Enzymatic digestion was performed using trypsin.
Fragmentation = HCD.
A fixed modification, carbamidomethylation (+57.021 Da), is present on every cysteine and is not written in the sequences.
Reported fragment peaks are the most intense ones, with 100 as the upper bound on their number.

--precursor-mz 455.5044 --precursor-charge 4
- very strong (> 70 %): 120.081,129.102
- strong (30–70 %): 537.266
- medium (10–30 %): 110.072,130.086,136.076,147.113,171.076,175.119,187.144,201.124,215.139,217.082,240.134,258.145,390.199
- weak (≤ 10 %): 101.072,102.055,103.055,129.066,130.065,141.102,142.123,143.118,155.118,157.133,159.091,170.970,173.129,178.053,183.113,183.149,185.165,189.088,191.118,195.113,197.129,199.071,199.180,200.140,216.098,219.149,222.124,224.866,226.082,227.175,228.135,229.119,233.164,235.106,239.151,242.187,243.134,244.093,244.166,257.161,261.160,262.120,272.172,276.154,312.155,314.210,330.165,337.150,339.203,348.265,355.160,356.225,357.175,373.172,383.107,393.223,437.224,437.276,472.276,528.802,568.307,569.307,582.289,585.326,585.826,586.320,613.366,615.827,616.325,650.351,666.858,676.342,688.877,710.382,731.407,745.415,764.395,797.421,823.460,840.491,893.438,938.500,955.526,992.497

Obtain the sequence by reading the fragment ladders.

Taking the precursor at m/z 455.5044 with its charge of 4+, we get a neutral mass of 1817.988 Da.

Stepping through the y ions from the C-terminus, beginning from water plus a proton (19.018):
y1 147.113: +128.095 = K
y2 276.154: +129.041 = E
y3 390.199: +114.045 = N
y4 537.266: +147.067 = F
y5 650.351: +113.085 = L/I
y6 764.395: +114.044 = N
y7 893.438: +129.043 = E
y8 992.497: +99.059 = V
Spacing between the final y ion and MH+: 826.50 = a gap, left open

From a start of one proton (1.007), the b ions read from the N-terminal end:
b2 215.139: +214.132 = a gap consistent with L/I + T
b3 330.165: +115.026 = D

From b 330.165, y 992.497 and the neutral mass: 497.34 = a gap, left open

Reading, N- to C-terminus: {214.132}D{497.34}VENLFNEK (unresolved stretches are given as masses). Leu and Ile weigh the same, so both are written L.

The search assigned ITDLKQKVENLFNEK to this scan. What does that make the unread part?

214.132: IT, 214.132 by calculation
497.34: LKQK, 497.333 by calculation
Total: 1817.989 Da calculated, 1817.988 Da from the precursor.

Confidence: very high, 99%
Peak labels: 101.072 (Q immonium) | 102.055 (E immonium) | 120.081 (F immonium) | 129.102 (y1-H2O) | 130.086 (y1-NH3) | 147.113 (y1) | 187.144 (a2) | 197.129 (b2-H2O) | 215.139 (b2) | 258.145 (y2-H2O) | 276.154 (y2) | 312.155 (b3-H2O) | 330.165 (b3) | 357.175 (internal ENL) | 373.172 (y3-NH3) | 390.199 (y3) | 537.266 (y4) | 569.307 (y14+++) | 585.326 (b10++) | 585.826 (b10++ 13C) | 615.827 (y10-H2O++) | 616.325 (y10-NH3++) | 650.351 (y5) | 688.877 (y11++) | 745.415 (y12++) | 764.395 (y6) | 893.438 (y7) | 992.497 (y8)